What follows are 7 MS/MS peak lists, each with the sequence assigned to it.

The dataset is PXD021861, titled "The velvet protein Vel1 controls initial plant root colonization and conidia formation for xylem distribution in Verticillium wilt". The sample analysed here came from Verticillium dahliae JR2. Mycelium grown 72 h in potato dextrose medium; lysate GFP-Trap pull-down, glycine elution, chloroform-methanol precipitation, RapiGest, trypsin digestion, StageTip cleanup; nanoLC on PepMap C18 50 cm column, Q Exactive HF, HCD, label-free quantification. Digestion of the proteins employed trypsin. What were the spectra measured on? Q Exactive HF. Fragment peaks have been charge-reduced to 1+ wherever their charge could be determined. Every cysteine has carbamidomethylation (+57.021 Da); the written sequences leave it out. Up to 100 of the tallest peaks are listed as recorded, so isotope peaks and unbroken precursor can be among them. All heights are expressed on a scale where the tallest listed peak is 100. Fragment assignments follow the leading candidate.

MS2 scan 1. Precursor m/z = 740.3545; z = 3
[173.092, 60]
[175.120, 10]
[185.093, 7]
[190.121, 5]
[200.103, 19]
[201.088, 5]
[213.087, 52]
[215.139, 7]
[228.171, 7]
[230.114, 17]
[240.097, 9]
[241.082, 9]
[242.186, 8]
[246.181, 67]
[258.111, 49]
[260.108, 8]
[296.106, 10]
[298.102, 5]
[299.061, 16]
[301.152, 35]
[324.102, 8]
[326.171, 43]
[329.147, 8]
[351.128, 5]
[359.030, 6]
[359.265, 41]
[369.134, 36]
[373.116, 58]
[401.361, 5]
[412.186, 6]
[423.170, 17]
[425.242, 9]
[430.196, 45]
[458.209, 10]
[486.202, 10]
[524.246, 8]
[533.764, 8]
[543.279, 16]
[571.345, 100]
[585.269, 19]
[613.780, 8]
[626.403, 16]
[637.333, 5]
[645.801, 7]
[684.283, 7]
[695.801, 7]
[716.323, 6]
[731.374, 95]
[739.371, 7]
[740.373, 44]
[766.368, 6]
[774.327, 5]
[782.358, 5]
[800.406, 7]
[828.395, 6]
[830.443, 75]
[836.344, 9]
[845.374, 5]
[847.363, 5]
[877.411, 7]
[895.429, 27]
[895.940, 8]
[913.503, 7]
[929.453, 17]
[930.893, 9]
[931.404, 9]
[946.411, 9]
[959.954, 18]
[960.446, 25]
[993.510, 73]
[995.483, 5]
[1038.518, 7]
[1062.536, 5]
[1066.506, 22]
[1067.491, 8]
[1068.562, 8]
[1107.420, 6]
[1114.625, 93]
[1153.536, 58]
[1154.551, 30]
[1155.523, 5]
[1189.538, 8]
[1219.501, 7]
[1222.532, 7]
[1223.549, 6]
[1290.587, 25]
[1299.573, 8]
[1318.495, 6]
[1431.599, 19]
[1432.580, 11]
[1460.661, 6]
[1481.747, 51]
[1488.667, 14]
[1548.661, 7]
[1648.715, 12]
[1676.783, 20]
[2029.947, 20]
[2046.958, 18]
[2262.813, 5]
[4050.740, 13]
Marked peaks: y2 at 246.181, y3 at 359.265, y5 at 571.345, y6 at 731.374, y7 at 830.443, y8 at 993.510, y9 at 1153.536, y10 at 1290.587, y10²⁺ at 645.801, y12 at 1548.661, y13 at 1676.783, y14²⁺ at 895.429, y15²⁺ at 959.954, y16 at 2046.958, b2 at 173.092, b3 at 301.152, b4 at 430.196, b5 at 543.279, b7 at 800.406, b8 at 929.453, b9 at 1066.506, b9²⁺ at 533.764, b10²⁺ at 613.780, b12 at 1488.667, b13 at 1648.715, b15²⁺ at 930.893, y2-H2O at 228.171, y16-NH3 at 2029.947, b4-H2O at 412.186, a9 at 1038.518, internal PD-CO at 185.093, internal AQ at 200.103, internal PD at 213.087, internal IK at 242.186, internal VC at 260.108, internal CY-CO at 296.106, internal CY at 324.102, internal PDI at 326.171, internal AQE at 329.147, internal CPD at 373.116, internal CYV at 423.170, internal PDIV at 425.242, internal CPDI at 486.202, internal KEEH at 524.246
Interpretation: TAQEIKEEHCYVCPDIVK (high, 99%)
Elemental formula: C95H151N25O32S2
Share of listed intensity explained: 62%
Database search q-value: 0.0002

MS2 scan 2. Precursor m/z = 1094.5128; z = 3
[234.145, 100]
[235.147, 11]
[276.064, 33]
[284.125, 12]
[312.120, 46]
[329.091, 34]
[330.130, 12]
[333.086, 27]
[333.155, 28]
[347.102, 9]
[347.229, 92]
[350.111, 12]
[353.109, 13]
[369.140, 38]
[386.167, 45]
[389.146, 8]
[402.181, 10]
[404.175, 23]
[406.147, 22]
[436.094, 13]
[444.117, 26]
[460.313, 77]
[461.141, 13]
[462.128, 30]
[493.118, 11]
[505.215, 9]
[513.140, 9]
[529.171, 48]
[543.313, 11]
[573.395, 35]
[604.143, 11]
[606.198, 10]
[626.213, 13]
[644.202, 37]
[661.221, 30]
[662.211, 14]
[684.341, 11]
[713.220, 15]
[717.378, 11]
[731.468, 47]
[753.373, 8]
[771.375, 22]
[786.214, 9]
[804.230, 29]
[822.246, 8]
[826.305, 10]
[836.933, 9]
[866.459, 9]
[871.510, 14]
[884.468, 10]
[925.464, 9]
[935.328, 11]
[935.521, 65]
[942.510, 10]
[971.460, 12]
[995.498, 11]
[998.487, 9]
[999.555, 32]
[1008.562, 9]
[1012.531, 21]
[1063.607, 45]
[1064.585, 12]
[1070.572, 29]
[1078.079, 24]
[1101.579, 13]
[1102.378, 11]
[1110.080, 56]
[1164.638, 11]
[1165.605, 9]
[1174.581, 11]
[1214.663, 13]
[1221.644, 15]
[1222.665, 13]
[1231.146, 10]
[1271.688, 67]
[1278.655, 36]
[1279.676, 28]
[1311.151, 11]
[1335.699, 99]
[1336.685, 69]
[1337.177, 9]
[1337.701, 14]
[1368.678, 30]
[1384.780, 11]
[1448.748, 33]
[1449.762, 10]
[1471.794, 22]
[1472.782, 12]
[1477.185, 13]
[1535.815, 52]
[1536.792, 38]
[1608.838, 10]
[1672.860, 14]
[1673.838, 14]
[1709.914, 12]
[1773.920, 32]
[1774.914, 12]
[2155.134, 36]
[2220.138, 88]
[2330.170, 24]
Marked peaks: y2 at 234.145, y3 at 347.229, y4 at 460.313, y5 at 573.395, y7 at 731.468, y9 at 935.521, y12 at 1164.638, y13 at 1221.644, y14 at 1278.655, y15 at 1335.699, y17 at 1535.815, y18 at 1672.860, y18²⁺ at 836.933, y19 at 1773.920, y23²⁺ at 1110.080, b3 at 330.130, b6 at 662.211, b7 at 822.246, b8 at 935.328, y16-CH4SO at 1384.780, y19-CH4SO at 1709.914, y23-CH4SO²⁺ at 1078.079, y23-NH3²⁺ at 1101.579, y24-NH3 at 2330.170, y24-NH3²⁺ at 1165.605, b3-H2O at 312.120, b4-H2O at 369.140, b5-H2O at 529.171, b6-H2O at 644.202, b7-H2O at 804.230, b10-H2O at 1102.378, internal CD at 276.064, internal EGC-H2O at 329.091, internal GCD at 333.086, internal QGF at 333.155, internal EGC at 347.102, internal CLQ at 402.181, internal CDC at 436.094, internal EGCD at 462.128, internal GCDC at 493.118, y2 iso1 at 235.147, y19 iso1 at 1774.914
Interpretation: EAEGCDCLQGFQITHSLGGGTGAGM[Oxidation]GTLLISK (high, 99%)
Elemental formula: C136H221N39O49S3
Share of listed intensity explained: 53%
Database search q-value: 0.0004

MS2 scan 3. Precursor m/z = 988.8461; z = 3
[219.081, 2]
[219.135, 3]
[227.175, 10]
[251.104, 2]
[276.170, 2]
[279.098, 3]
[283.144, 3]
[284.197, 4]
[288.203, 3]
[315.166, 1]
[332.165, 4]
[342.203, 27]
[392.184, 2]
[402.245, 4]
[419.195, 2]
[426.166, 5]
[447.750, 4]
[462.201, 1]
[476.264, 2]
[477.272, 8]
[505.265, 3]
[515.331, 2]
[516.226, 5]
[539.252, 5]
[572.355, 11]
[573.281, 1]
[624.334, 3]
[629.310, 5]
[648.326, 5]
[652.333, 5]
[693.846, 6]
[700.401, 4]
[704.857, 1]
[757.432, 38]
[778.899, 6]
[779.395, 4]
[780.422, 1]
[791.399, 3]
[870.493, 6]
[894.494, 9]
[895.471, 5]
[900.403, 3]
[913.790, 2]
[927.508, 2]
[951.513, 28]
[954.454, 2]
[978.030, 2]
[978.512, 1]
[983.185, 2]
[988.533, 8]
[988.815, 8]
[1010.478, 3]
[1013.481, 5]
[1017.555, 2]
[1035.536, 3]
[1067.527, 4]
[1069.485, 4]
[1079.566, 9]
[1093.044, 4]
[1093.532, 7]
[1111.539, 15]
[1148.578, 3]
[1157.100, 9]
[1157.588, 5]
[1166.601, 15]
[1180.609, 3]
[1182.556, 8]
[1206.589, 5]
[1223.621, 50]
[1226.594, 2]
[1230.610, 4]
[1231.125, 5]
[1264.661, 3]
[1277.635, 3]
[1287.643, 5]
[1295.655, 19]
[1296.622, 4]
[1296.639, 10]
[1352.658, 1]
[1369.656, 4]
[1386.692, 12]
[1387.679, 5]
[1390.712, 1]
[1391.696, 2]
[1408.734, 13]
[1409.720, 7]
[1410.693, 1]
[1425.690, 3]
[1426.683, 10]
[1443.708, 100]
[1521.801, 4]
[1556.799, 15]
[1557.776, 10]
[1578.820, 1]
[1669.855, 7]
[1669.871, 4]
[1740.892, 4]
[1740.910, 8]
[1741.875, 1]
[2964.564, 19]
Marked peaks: y2 at 288.203, y3 at 402.245, y4 at 515.331, y5 at 572.355, y6 at 700.401, y7 at 757.432, y8 at 894.494, y8²⁺ at 447.750, y9 at 951.513, y9²⁺ at 476.264, y10 at 1079.566, y11 at 1166.601, y12 at 1223.621, y13 at 1386.692, y13²⁺ at 693.846, y14 at 1443.708, y15 at 1556.799, y15²⁺ at 778.899, y16 at 1669.871, y17 at 1740.910, y18²⁺ at 927.508, y19²⁺ at 978.030, y20²⁺ at 1035.536, y21²⁺ at 1093.044, y22²⁺ at 1157.100, y25²⁺ at 1369.656, b2 at 227.175, b3 at 342.203, b4 at 505.265, b5 at 652.333, b6 at 780.422, b7 at 895.471, b8 at 1010.478, b9 at 1111.539, b11 at 1295.655, b11²⁺ at 648.326, b12 at 1408.734, b13 at 1521.801, b14 at 1578.820, y11-H2O at 1148.578, y14-H2O at 1425.690, y14-NH3 at 1426.683, b9-H2O at 1093.532, b10-H2O at 1206.589, b11-H2O at 1277.635, b12-H2O at 1390.712, b12-NH3 at 1391.696, a4 at 477.272, a5 at 624.334, parent-NH3³⁺ at 983.185, internal DY-CO at 251.104, internal FK at 276.170, internal DY at 279.098, internal LIG at 284.197, internal LDY at 392.184, internal DYF at 426.166, internal LDYF at 539.252, y15²⁺ iso1 at 779.395
Interpretation: LLDYFKDDTLALIGYGSQGHGQGLNLR (high, 99%)
Elemental formula: C133H206N36O41
Share of listed intensity explained: 75%
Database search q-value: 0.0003

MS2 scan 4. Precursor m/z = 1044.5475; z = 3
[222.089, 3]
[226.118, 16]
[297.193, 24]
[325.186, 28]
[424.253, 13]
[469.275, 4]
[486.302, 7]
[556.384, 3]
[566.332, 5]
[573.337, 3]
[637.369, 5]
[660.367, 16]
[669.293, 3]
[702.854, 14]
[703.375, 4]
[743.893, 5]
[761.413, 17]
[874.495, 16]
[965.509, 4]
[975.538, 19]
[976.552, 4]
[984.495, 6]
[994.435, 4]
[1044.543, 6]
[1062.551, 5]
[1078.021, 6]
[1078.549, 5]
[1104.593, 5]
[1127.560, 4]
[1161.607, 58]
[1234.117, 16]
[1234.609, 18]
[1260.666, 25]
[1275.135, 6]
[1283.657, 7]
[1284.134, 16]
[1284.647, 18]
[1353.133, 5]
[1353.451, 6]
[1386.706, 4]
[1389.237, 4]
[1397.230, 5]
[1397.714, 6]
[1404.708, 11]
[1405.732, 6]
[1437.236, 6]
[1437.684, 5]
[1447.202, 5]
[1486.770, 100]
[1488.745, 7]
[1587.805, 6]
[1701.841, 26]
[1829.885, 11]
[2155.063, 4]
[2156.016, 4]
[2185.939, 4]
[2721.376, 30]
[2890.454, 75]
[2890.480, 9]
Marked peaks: y4 at 486.302, y5 at 573.337, y6 at 660.367, y7 at 761.413, y8 at 874.495, y9 at 975.538, y10 at 1104.593, y11 at 1161.607, y12 at 1260.666, y14 at 1486.770, y14²⁺ at 743.893, y15 at 1587.805, y16 at 1701.841, y17 at 1829.885, y20 at 2155.063, y20²⁺ at 1078.021, y21²⁺ at 1127.560, y23²⁺ at 1234.117, y24²⁺ at 1283.657, y27²⁺ at 1397.230, y28 at 2890.480, b7 at 566.332, y4-NH3 at 469.275, y24-NH3²⁺ at 1275.135, y28-NH3²⁺ at 1437.236, parent³⁺ at 1044.543, internal PAG at 226.118, internal PAGV at 325.186, internal PAGVV at 424.253, y23²⁺ iso1 at 1234.609
Interpretation: AGIPAGVVNVVTSHQNTPEVGETLTSSPTIR (high, 99%)
Elemental formula: C134H223N39O47
Share of listed intensity explained: 62%
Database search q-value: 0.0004

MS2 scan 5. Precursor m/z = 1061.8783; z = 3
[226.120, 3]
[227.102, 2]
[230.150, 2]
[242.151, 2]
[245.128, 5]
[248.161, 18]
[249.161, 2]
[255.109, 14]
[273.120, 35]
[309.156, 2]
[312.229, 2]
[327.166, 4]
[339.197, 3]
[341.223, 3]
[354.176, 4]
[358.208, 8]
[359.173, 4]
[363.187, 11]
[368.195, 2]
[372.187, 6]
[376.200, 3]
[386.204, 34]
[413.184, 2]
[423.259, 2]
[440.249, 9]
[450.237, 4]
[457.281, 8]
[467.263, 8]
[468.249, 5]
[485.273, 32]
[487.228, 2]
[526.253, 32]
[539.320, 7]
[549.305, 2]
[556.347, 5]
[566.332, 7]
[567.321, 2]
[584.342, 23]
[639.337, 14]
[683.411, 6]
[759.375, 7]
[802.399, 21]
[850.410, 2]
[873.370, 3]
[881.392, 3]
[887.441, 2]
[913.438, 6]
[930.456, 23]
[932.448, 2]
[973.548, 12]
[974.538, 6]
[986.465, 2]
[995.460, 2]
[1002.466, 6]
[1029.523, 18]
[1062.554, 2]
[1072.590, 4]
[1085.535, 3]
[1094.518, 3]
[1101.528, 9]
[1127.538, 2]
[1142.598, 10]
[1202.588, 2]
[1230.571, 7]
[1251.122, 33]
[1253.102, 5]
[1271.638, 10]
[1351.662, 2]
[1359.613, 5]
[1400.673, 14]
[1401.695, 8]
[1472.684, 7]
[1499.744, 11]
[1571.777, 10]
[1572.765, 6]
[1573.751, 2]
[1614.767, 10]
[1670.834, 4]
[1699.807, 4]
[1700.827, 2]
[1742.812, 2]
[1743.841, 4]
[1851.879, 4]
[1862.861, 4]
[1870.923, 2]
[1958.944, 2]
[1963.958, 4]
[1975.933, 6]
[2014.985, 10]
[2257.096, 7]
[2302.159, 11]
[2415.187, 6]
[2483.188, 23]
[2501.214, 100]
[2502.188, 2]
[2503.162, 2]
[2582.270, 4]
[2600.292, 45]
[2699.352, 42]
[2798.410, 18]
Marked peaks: y2 at 248.161, y3 at 363.187, y4 at 526.253, y5 at 639.337, y6 at 802.399, y7 at 930.456, y8 at 1029.523, y9 at 1142.598, y10 at 1271.638, y11 at 1400.673, y12 at 1499.744, y13 at 1614.767, y15 at 1870.923, y17 at 2014.985, y19 at 2257.096, y20²⁺ at 1202.588, y21 at 2501.214, y21²⁺ at 1251.122, y22 at 2600.292, y23 at 2699.352, y24 at 2798.410, b3 at 273.120, b4 at 386.204, b5 at 485.273, b6 at 584.342, b7 at 683.411, y2-H2O at 230.150, y7-NH3 at 913.438, y21-H2O at 2483.188, y22-H2O at 2582.270, b3-H2O at 255.109, b4-H2O at 368.195, b5-H2O at 467.263, b5-NH3 at 468.249, b6-H2O at 566.332, b6-NH3 at 567.321, a3 at 245.128, a4 at 358.208, a6 at 556.347, internal QL at 242.151, internal LVV at 312.229, internal PFN at 359.173, internal KQD at 372.187, internal PFNQ at 487.228
Interpretation: GSQLVVVPFNQGSKQDVEELVQYIYDTK (high, 99%)
Elemental formula: C143H223N35O47
Share of listed intensity explained: 74%
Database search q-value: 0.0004

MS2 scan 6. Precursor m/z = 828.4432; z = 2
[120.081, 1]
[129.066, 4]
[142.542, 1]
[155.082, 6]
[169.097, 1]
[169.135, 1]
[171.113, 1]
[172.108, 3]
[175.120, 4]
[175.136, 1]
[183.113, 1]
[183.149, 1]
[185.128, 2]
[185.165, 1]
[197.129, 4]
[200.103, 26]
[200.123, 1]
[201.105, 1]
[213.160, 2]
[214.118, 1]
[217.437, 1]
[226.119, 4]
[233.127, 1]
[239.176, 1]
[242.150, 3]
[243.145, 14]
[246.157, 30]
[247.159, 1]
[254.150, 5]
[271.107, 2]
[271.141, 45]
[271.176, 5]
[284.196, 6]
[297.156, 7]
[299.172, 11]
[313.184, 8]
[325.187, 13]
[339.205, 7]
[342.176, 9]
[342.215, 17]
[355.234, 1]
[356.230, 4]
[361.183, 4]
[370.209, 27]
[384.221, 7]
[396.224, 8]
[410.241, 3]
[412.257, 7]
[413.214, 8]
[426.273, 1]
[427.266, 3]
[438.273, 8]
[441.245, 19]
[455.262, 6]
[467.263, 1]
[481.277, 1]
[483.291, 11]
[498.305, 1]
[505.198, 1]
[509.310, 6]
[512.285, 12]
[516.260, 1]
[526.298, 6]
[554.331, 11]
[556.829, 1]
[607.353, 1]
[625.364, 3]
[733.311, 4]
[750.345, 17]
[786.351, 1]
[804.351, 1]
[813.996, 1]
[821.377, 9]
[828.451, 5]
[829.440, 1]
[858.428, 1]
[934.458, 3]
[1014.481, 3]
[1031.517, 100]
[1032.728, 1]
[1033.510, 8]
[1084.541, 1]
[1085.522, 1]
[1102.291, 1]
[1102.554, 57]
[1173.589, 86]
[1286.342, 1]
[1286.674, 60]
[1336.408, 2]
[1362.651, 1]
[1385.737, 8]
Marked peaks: y1 at 175.120, y2 at 246.157, y3 at 361.183, y6 at 750.345, y7 at 821.377, y8 at 934.458, y9 at 1031.517, y9²⁺ at 516.260, y10 at 1102.554, y11 at 1173.589, y12 at 1286.674, y13 at 1385.737, b2 at 129.066, b3 at 200.103, b4 at 271.141, b5 at 370.209, b6 at 483.291, b7 at 554.331, b8 at 625.364, y6-NH3 at 733.311, y7-NH3 at 804.351, y9-NH3 at 1014.481, y10-H2O at 1084.541, y10-NH3 at 1085.522, b8-H2O at 607.353, a3 at 172.108, a4 at 243.145, a5 at 342.215, internal AP at 169.097, internal AV at 171.113, internal IA at 185.128, internal VI-CO at 185.165, internal VI at 213.160, internal AAV at 242.150, internal AVI at 284.196, internal GAAV at 299.172, internal AAVI at 355.234, b3 iso1 at 201.105, y2 iso1 at 247.159
Interpretation: AGAAVIAAPIAPYEDAR (high, 99%)
Elemental formula: C74H118N20O23
Share of listed intensity explained: 74%
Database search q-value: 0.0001

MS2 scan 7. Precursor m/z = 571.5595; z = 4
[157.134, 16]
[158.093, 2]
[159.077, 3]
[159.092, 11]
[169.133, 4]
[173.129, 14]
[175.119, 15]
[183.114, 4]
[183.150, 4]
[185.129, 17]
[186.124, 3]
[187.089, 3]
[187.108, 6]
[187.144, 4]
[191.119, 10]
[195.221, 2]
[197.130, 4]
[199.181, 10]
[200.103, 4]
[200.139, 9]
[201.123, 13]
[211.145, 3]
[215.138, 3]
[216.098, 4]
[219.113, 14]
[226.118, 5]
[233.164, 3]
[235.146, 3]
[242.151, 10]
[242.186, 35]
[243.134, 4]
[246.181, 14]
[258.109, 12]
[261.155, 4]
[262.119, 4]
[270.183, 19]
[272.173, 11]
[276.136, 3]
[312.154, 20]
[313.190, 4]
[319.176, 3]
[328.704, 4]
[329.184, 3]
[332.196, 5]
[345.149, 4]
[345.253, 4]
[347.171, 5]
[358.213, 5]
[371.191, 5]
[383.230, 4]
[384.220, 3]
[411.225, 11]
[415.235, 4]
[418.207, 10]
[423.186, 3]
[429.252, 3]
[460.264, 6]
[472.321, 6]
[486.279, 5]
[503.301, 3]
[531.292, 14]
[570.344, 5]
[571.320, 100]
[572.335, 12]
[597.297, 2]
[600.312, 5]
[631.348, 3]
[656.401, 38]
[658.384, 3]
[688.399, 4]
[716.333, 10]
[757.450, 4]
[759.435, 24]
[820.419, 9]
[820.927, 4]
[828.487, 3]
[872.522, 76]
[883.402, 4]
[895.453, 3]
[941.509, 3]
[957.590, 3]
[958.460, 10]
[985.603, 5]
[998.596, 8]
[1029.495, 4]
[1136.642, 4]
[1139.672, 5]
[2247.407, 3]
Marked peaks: y2 at 246.181, y3 at 345.253, y3²⁺ at 173.129, y6 at 656.401, y6²⁺ at 328.704, y7 at 757.450, y10 at 998.596, y16²⁺ at 820.419, b2 at 219.113, b3 at 332.196, b5 at 460.264, b6 at 531.292, a2 at 191.119, a6 at 503.301, internal AGA at 200.103, internal LAG at 242.151, internal PVD at 312.154, internal ALAG at 313.190, internal ALTP at 383.230, internal PVDV at 411.225, y16²⁺ iso1 at 820.927
Interpretation: FALAGAIGCSVTHGALTPVDVVK (fairly high, 90%)
Elemental formula: C102H167N27O30S
Share of listed intensity explained: 25%
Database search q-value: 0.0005